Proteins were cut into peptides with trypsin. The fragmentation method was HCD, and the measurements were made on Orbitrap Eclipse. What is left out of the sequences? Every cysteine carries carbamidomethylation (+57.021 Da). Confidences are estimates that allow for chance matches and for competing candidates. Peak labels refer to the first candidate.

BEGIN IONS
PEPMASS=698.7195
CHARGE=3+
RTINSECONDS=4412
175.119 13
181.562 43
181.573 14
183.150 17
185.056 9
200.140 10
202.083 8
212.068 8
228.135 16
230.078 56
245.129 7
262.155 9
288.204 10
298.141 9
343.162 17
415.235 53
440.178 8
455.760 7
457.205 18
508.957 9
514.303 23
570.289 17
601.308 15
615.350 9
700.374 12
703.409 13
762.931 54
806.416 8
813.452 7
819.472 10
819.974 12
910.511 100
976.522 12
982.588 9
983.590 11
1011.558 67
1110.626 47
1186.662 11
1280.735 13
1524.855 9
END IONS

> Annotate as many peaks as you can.
910.51  y(8)
1011.56  y(9)
230.08  b(2)
762.93  y(13)²⁺
415.24  internal PFK[+42.0106]
1110.63  y(10)
514.30  internal PFK[+42.0106]V
457.21  b(4)
570.29  b(5)
343.16  b(3)
228.14  internal NI
601.31  y(5)
1280.74  y(11)
175.12  y(1)
700.37  y(6)
819.97  y(14)²⁺ 13C
200.14  internal NI-CO
819.47  y(14)²⁺
615.35  internal PFK[+42.0106]VT
1524.86  y(13)
202.08  a(2)
212.07  b(2)-H2O
440.18  b(4)-NH3
455.76  y(8)²⁺
813.45  y(7)
245.13  internal PF

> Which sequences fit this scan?
DNINLPFK[+42.0106]VTPIVTHSTR (99%)

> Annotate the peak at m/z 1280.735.
For m/z 1280.735, the assignment is y(11): the last 11 residues (KVTPIVTHSTR), charge 1+.

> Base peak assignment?
That peak, m/z 910.511, is y(8): the last 8 residues (PIVTHSTR), charge 1+.

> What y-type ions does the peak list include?
y1, y5, y6, y7, y8, y9, y10, y11, y13 and y14.